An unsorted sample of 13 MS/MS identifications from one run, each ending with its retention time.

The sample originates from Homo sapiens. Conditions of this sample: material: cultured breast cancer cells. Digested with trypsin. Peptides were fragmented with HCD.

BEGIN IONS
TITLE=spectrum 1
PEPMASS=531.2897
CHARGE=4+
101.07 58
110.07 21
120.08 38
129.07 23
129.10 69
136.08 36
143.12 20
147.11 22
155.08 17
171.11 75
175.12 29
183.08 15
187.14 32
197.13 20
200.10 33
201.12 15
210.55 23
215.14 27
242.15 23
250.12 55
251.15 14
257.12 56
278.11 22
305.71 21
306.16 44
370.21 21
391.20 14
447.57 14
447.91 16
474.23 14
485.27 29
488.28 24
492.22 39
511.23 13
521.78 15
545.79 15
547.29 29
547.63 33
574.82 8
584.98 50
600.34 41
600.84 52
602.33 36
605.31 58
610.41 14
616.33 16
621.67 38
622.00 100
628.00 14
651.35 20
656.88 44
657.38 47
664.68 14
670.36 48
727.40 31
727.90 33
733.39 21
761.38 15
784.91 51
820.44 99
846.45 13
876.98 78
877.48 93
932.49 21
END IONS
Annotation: 175.12 = y1+ +R; 306.16 = y2+ +M; 492.22 = y4+ +GE; 605.31 = y5+ +L; 488.28 = y8++ +NKK; 545.79 = y9++ +D; 602.33 = y10++ +L; 447.57 = y11+++ +H; 727.40 = y12++ +L; 485.27 = y12+++; 784.91 = y13++ +D; 820.44 = y14++ +A; 547.29 = y14+++; 876.98 = y15++ +L; 584.98 = y15+++; 651.35 = y17+++ +AQ; 670.36 = y18+++ +G; 171.11 = b2+ +LG; 242.15 = b3+ +A; 370.21 = b4+ +Q; 932.49 = y16-NH3++; 143.12 = a2+; 129.07 = int. GA; 200.10 = int. AQ; 251.15 = int. LH; 257.12 = int. GAQ; 101.07 = Imm-Q; 110.07 = Imm-H; 447.91 = y11+++ isotope; 547.63 = y14+++ isotope; 727.90 = y12++ isotope; 877.48 = y15++ isotope
Peptide call: LGAQLADLHLDNKKLGEMR
Confidence: high, 99%
RT (min): 73.0

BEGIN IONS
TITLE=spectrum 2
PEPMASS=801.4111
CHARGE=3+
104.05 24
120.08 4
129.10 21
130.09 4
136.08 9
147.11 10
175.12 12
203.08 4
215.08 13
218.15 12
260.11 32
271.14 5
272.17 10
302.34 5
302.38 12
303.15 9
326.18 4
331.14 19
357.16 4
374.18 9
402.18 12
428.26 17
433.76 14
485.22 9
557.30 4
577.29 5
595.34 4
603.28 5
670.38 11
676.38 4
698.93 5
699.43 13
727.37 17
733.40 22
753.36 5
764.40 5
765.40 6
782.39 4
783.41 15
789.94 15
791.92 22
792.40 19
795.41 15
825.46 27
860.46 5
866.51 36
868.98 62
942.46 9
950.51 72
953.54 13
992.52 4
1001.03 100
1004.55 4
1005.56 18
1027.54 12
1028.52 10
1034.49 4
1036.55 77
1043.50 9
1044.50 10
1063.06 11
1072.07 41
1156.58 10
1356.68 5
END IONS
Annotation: 175.12 = y1+ +R; 428.26 = y4+ +PVG; 557.30 = y5+ +E; 670.38 = y6+ +L; 866.51 = y8+ +PV; 433.76 = y8++; 953.54 = y9+ +S; 676.38 = y12++ +RNQ; 733.40 = y13++ +N; 789.94 = y14++ +L; 825.46 = y15++ +A; 868.98 = y16++ +S; 950.51 = y17++ +Y; 1001.03 = y18++ +T; 1036.55 = y19++ +A; 1072.07 = y20++ +A; 260.11 = b3+ +GAM; 331.14 = b4+ +A; 402.18 = b5+ +A; 860.46 = y16-NH3++; 992.52 = y18-NH3++; 1027.54 = y19-H2O++; 1063.06 = y20-H2O++; 485.22 = b6-H2O+; 303.15 = a4+; 795.41 = parent-H2O+++; 203.08 = int. AM; 104.05 = Imm-M; 136.08 = Imm-Y
Peptide call: GAMAATYSALNRNQSPVLEPVGR
Confidence: high, 99%
RT (min): 74.5

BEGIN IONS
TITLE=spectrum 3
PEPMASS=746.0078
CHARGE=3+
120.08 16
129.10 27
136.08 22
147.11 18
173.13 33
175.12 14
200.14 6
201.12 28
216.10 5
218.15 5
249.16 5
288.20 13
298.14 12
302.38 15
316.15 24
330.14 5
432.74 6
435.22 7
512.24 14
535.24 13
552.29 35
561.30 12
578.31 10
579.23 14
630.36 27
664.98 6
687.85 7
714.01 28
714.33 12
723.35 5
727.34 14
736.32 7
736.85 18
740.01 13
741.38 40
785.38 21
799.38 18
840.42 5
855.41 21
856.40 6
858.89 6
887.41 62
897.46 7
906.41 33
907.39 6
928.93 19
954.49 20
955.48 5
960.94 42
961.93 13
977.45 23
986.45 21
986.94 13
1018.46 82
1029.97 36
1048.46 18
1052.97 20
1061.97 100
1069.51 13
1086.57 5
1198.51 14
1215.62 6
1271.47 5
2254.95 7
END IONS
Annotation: 147.11 = y1+ +K; 578.31 = y6+; 741.38 = y7+ +Y; 897.46 = y9+ +GV; 954.49 = y10+ +G; 1069.51 = y11+ +D; 785.38 = y15++; 858.89 = y16++ +M[+15.9949]; 887.41 = y17++ +G; 960.94 = y18++ +F; 1018.46 = y19++ +D; 1061.97 = y20++ +S; 201.12 = b2+ +IS; 316.15 = b3+ +D; 129.10 = y1-H2O+; 561.30 = y6-NH3+; 855.41 = y17-CH4SO++; 986.45 = y19-CH4SO++; 1029.97 = y20-CH4SO++; 1052.97 = y20-H2O++; 298.14 = b3-H2O+; 173.13 = a2+; 740.01 = parent-H2O+++; 120.08 = Imm-F; 136.08 = Imm-Y
Peptide call: ISDFGM[+15.9949]SRQEDGGVYSSSGLK
Confidence: high, 99%
RT (min): 56.4

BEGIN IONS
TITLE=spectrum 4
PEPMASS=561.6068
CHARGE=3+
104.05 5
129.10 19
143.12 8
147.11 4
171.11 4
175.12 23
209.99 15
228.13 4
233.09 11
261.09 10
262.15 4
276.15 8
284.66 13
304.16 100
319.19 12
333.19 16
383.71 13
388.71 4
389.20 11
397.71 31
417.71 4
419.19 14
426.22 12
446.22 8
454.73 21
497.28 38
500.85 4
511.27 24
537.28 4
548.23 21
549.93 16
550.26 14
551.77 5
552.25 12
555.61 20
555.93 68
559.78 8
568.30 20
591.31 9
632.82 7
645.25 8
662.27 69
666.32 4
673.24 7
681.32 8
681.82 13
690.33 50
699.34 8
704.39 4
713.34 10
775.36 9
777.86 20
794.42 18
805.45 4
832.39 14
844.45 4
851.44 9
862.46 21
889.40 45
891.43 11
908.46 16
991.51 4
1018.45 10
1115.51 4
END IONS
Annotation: 175.12 = y1+ +R; 304.16 = y2+ +E; 419.19 = y3+ +D; 548.23 = y4+ +E; 662.27 = y5+ +N; 775.36 = y6+ +L; 832.39 = y7+ +G; 889.40 = y8+ +G; 1018.45 = y9+ +E; 1115.51 = y10+ +P; 713.34 = y13++ +RGP; 777.86 = y14++ +E; 284.66 = b5++; 333.19 = b6++ +P; 794.42 = b7+ +E; 397.71 = b7++; 851.44 = b8+ +G; 426.22 = b8++; 908.46 = b9+ +G; 454.73 = b9++; 511.27 = b10++ +L; 568.30 = b11++ +N; 632.82 = b12++ +E; 690.33 = b13++ +D; 645.25 = y5-NH3+; 276.15 = b5-NH3++; 388.71 = b7-H2O++; 389.20 = b7-NH3++; 417.71 = b8-NH3++; 891.43 = b9-NH3+; 446.22 = b9-NH3++; 559.78 = b11-NH3++; 681.32 = b13-H2O++; 681.82 = b13-NH3++; 555.61 = parent-H2O+++; 555.93 = parent-NH3+++; 143.12 = int. GL-CO; 171.11 = int. GL; 228.13 = int. LN
Peptide call: KERGPPEGGLNEDER
Confidence: high, 99%
RT (min): 27.1

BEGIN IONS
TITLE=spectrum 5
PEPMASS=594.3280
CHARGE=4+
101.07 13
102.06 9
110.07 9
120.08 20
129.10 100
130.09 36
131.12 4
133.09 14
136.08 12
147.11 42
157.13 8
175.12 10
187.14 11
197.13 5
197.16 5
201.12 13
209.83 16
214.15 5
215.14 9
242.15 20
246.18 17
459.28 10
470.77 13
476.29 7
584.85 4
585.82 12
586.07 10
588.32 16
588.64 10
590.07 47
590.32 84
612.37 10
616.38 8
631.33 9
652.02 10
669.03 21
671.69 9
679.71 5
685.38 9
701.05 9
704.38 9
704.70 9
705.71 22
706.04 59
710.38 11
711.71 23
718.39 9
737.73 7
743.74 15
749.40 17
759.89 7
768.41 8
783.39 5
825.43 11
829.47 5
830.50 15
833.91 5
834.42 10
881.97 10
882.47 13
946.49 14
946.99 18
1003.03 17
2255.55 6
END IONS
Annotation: 147.11 = y1+ +K; 246.18 = y2+ +V; 476.29 = y4+ +MV; 718.39 = y6+ +NQ; 704.38 = y11++; 768.41 = y12++ +Q; 825.43 = y13++ +N; 881.97 = y14++ +L; 946.49 = y15++ +E; 631.33 = y15+++; 1003.03 = y16++ +L; 669.03 = y16+++; 711.71 = y17+++ +Q; 749.40 = y18+++ +L; 612.37 = b5+; 710.38 = b17+++; 129.10 = y1-H2O+; 130.09 = y1-NH3+; 759.89 = y12-NH3++; 590.07 = parent-NH3++++; 101.07 = Imm-Q; 102.06 = Imm-E; 120.08 = Imm-F; 590.32 = parent-NH3++++ isotope; 882.47 = y14++ isotope; 946.99 = y15++ isotope
Peptide call: KLQLELNQEREKFNQMVVK
Confidence: high, 99%
RT (min): 73.3

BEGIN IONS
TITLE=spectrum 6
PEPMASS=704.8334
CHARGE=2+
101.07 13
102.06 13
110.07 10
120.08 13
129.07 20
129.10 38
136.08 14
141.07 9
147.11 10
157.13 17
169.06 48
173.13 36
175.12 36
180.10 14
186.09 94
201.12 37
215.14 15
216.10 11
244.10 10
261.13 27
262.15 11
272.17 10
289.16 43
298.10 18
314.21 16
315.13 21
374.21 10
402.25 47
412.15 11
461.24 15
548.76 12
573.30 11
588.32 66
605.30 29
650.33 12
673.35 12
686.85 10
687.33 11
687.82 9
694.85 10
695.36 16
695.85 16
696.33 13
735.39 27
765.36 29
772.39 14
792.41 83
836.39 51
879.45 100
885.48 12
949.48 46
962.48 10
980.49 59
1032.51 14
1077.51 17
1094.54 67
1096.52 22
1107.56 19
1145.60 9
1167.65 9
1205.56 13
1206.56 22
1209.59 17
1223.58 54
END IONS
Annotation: 175.12 = y1+ +R; 289.16 = y2+ +N; 402.25 = y3+ +L; 588.32 = y4+ +W; 735.39 = y5+ +F; 792.41 = y6+ +G; 879.45 = y7+ +S; 980.49 = y8+ +T; 1094.54 = y9+ +N; 1223.58 = y10+ +E; 186.09 = b2+ +GQ; 315.13 = b3+ +E; 962.48 = y8-H2O+; 1077.51 = y9-NH3+; 1205.56 = y10-H2O+; 169.06 = b2-NH3+; 298.10 = b3-NH3+; 412.15 = b4-NH3+; 216.10 = int. NT; 101.07 = Imm-Q; 102.06 = Imm-E; 120.08 = Imm-F
Peptide call: GQENTSGFWLNR
Confidence: high, 99%
RT (min): 73.1

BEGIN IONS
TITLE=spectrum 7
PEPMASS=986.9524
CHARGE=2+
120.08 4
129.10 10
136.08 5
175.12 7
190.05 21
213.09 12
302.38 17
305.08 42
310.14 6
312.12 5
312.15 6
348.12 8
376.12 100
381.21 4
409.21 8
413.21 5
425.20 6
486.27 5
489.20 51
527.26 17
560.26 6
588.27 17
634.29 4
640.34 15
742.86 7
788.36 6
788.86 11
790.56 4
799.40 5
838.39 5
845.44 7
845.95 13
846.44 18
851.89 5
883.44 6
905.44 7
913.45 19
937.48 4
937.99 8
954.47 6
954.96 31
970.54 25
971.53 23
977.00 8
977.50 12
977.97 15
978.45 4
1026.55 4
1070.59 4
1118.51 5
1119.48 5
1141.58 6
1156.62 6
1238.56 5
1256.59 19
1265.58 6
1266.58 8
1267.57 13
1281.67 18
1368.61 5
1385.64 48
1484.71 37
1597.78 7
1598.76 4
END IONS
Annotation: 413.21 = y3+ +HEK; 527.26 = y4+ +N; 640.34 = y5+ +L; 913.45 = y7+ +C[+57.0215]I; 1026.55 = y8+ +I; 1141.58 = y9+ +D; 1256.59 = y10+ +D; 1385.64 = y11+ +E; 1484.71 = y12+ +V; 742.86 = y12++; 1597.78 = y13+ +L; 799.40 = y13++; 190.05 = b1+ +[+42.0106]-M[+15.9949]; 305.08 = b2+ +D; 376.12 = b3+ +A; 489.20 = b4+ +L; 588.27 = b5+ +V; 129.10 = y1-H2O+; 1368.61 = y11-NH3+; 883.44 = y15-H2O++; 312.12 = b3-CH4SO+; 425.20 = b4-CH4SO+; 348.12 = a3+; 978.45 = parent-NH3++
Peptide call: [+42.0106]-M[+15.9949]DALVEDDIC[+57.0215]ILNHEK
Confidence: high, 99%
RT (min): 96.4

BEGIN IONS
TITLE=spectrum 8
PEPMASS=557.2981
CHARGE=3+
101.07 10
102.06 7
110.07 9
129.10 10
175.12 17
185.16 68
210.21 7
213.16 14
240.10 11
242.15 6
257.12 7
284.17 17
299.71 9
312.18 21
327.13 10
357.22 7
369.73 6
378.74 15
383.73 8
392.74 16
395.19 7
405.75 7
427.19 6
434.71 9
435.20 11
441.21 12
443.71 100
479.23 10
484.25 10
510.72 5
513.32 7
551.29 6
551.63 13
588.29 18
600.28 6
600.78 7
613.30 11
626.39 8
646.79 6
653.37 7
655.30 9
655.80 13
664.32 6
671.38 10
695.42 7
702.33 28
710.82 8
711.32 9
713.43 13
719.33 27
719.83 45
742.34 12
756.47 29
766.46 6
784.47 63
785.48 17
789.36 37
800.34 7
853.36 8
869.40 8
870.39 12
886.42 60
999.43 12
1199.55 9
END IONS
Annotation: 175.12 = y1+ +R; 312.18 = y2+ +H; 441.21 = y3+ +E; 588.29 = y4+ +F; 702.33 = y5+ +N; 789.36 = y6+ +S; 886.42 = y7+ +P; 443.71 = y7++; 479.23 = y8++ +A; 513.32 = b4+; 626.39 = b5+ +I; 713.43 = b6+ +S; 357.22 = b6++; 784.47 = b7+ +A; 392.74 = b7++; 869.40 = y7-NH3+; 434.71 = y7-H2O++; 435.20 = y7-NH3++; 695.42 = b6-H2O+; 766.46 = b7-H2O+; 383.73 = b7-H2O++; 756.47 = a7+; 551.29 = parent-H2O+++; 551.63 = parent-NH3+++; 102.06 = Imm-E; 110.07 = Imm-H
Peptide call: KRVEISAPSNFEHR
Confidence: high, 99%
RT (min): 41.7

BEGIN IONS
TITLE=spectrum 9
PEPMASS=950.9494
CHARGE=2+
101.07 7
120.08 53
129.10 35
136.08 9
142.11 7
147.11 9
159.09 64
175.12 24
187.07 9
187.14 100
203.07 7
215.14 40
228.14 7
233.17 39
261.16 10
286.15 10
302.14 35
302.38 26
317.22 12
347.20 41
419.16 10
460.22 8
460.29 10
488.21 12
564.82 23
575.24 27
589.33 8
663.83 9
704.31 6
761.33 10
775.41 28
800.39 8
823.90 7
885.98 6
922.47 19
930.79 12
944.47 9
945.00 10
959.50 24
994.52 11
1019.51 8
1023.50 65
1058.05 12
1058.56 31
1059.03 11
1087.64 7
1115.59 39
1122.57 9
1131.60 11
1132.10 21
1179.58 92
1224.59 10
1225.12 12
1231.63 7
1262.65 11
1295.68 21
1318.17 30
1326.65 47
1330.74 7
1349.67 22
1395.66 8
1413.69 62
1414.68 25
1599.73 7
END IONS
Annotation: 175.12 = y1+ +R; 347.20 = y3+ +AT; 460.29 = y4+ +I; 589.33 = y5+ +E; 775.41 = y6+ +W; 1023.50 = y8+ +TM[+15.9949]; 1179.58 = y10+ +GV; 1326.65 = y11+ +F; 663.83 = y11++; 1413.69 = y12+ +S; 800.39 = y13++ +W; 203.07 = b2+ +SD; 302.14 = b3+ +V; 488.21 = b4+ +W; 575.24 = b5+ +S; 959.50 = y8-CH4SO+; 1058.56 = y9-CH4SO+; 1115.59 = y10-CH4SO+; 1262.65 = y11-CH4SO+; 1395.66 = y12-H2O+; 704.31 = b6-H2O+; 460.22 = a4+; 286.15 = int. VW; 120.08 = Imm-F; 159.09 = Imm-W
Peptide call: SDVWSFGVTM[+15.9949]WEIATR
Confidence: high, 99%
RT (min): 112.4

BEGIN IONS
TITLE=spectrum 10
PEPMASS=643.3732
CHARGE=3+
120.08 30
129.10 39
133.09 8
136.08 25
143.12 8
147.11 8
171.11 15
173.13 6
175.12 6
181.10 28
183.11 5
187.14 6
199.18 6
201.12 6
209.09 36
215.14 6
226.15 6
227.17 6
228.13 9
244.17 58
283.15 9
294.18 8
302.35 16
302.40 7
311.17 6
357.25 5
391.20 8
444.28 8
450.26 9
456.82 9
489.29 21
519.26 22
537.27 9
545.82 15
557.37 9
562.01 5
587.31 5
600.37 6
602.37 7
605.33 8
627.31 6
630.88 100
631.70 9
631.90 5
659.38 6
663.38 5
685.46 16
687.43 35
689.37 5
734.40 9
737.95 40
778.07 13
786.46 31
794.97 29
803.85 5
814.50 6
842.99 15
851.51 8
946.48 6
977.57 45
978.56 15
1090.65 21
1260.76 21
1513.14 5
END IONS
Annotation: 147.11 = y1+ +K; 244.17 = y2+ +P; 357.25 = y3+ +L; 444.28 = y4+ +S; 557.37 = y5+ +I; 685.46 = y6+ +K; 814.50 = y7+ +E; 977.57 = y8+ +Y; 489.29 = y8++; 1090.65 = y9+ +I; 545.82 = y9++; 602.37 = y10++ +L; 1260.76 = y11+ +G; 630.88 = y11++; 687.43 = y12++ +I; 737.95 = y13++ +T; 794.97 = y14++ +N; 851.51 = y15++ +L; 842.99 = b15++; 129.10 = y1-H2O+; 226.15 = y2-H2O+; 786.46 = y14-NH3++; 209.09 = b2-H2O+; 537.27 = b5-H2O+; 734.40 = b13-NH3++; 143.12 = int. IG-CO; 171.11 = int. IG; 173.13 = int. IS-CO; 183.11 = int. IS-H2O; 187.14 = int. TI-CO; 199.18 = int. LI-CO; 201.12 = int. IS; 215.14 = int. TI; 227.17 = int. LI; 228.13 = int. LN; 136.08 = Imm-Y
Peptide call: EPLNTIGLIYEKISLPK
Confidence: high, 99%
RT (min): 110.2

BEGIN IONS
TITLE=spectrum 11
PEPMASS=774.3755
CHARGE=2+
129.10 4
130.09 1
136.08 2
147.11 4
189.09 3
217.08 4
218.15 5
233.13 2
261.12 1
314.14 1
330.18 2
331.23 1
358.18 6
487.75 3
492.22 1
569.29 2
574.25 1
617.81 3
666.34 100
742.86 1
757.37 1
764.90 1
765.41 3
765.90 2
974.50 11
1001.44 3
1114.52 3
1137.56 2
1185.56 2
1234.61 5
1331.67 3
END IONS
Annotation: 147.11 = y1+ +K; 218.15 = y2+ +A; 331.23 = y3+ +L; 974.50 = y9+; 487.75 = y9++; 1137.56 = y10+ +Y; 569.29 = y10++; 1234.61 = y11+ +P; 617.81 = y11++; 1331.67 = y12+ +P; 666.34 = y12++; 217.08 = b2+ +SE; 314.14 = b3+ +P; 574.25 = b5+ +PY; 129.10 = y1-H2O+; 130.09 = y1-NH3+; 189.09 = a2+; 233.13 = int. PY-CO; 261.12 = int. PY; 358.18 = int. PPY; 136.08 = Imm-Y
Peptide call: SEPPYPQEMSALAK
Confidence: high, 99%
RT (min): 71.1

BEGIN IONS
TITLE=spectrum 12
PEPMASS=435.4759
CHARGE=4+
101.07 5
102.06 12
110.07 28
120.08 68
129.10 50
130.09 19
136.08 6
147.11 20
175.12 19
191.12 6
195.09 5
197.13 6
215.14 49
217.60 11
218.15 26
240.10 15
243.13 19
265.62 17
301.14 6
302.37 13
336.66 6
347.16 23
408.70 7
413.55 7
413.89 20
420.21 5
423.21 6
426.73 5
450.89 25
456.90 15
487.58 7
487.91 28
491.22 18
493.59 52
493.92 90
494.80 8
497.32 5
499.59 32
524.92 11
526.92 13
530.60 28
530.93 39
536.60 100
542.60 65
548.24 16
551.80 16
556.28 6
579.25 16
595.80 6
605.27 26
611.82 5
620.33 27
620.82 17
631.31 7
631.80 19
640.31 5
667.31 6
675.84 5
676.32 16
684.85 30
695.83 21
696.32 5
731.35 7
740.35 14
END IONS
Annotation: 147.11 = y1+ +K; 218.15 = y2+ +A; 551.80 = y9++; 620.33 = y10++ +H; 413.89 = y10+++; 684.85 = y11++ +E; 456.90 = y11+++; 499.59 = y12+++ +Q; 542.60 = y13+++ +E; 243.13 = b2+ +LE; 129.10 = y1-H2O+; 130.09 = y1-NH3+; 611.82 = y10-NH3++; 215.14 = a2+; 101.07 = Imm-Q; 102.06 = Imm-E; 110.07 = Imm-H
Peptide call: LEQEHTNRLRDEAK
Confidence: high, 99%
RT (min): 21.3

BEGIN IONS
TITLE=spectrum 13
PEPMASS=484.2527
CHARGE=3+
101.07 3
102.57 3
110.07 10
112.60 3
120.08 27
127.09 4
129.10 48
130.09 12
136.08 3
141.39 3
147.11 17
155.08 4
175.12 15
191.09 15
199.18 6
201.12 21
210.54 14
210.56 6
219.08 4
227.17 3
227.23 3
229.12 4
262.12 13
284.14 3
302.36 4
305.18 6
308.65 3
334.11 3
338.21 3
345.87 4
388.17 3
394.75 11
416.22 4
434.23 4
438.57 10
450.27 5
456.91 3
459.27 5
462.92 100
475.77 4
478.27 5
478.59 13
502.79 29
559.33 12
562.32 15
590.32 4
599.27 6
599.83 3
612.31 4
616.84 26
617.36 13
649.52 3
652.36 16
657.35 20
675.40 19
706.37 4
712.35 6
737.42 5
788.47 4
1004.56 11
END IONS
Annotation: 147.11 = y1+ +K; 305.18 = y3+ +GT; 434.23 = y4+ +E; 562.32 = y5+ +K; 675.40 = y6+ +L; 338.21 = y6++; 788.47 = y7+ +L; 394.75 = y7++; 459.27 = y8++ +E; 1004.56 = y9+ +S; 502.79 = y9++; 559.33 = y10++ +L; 616.84 = y11++ +D; 652.36 = y12++ +A; 219.08 = b2+ +M[+15.9949]A; 334.11 = b3+ +D; 129.10 = y1-H2O+; 130.09 = y1-NH3+; 416.22 = y4-H2O+; 450.27 = y8-H2O++; 155.08 = b2-CH4SO+; 599.27 = b6-CH4SO+; 712.35 = b7-CH4SO+; 191.09 = a2+; 462.92 = parent-CH4SO+++
Peptide call: M[+15.9949]ADLSELLKEGTK
Confidence: high, 99%
RT (min): 78.0